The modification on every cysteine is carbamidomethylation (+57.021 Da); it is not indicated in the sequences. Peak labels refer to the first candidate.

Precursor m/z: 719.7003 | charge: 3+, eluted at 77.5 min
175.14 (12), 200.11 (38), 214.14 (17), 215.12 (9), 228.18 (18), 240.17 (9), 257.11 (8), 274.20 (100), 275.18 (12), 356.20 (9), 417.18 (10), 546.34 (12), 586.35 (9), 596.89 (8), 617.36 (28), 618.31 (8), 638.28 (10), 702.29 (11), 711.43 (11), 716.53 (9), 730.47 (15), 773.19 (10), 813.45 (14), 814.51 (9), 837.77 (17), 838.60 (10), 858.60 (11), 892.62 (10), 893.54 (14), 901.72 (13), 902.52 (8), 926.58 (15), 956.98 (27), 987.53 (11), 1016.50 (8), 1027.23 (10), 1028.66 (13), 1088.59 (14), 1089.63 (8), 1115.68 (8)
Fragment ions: 175.14 -> y1+, 417.18 -> y4+, 546.34 -> y5+, 617.36 -> y6+, 730.47 -> y7+, 858.60 -> y8+, 987.53 -> y9+, 1088.59 -> y10+, 716.53 -> y13++, 773.19 -> y14++, 837.77 -> y15++, 901.72 -> y16++, 228.18 -> b2+, 356.20 -> b3+, 892.62 -> y16-H2O++, 200.11 -> a2+, 813.45 -> a7+, 618.31 -> y6+ isotope, 1089.63 -> y10+ isotope
Candidate sequences:
  NLQQEIS(fo)DLTEQIAEGGKR 75%
  NLQQEISDLT(fo)EQIAEGGKR 5%
The peaks do not settle the modification site.
Measured neutral mass: 2156.079 Da

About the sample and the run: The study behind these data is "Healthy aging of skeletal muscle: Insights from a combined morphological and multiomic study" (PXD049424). Sample species: Homo sapiens. Conditions of this sample: material: skeletal muscle biopsy; clinical group: healthy (no neuromuscular disorder); extract: whole tissue protein lysate, tryptic digest. Proteins were digested with trypsin. Acquisition: HCD on Orbitrap Fusion Lumos. The fragment scans are low resolution (about ±0.5 m/z).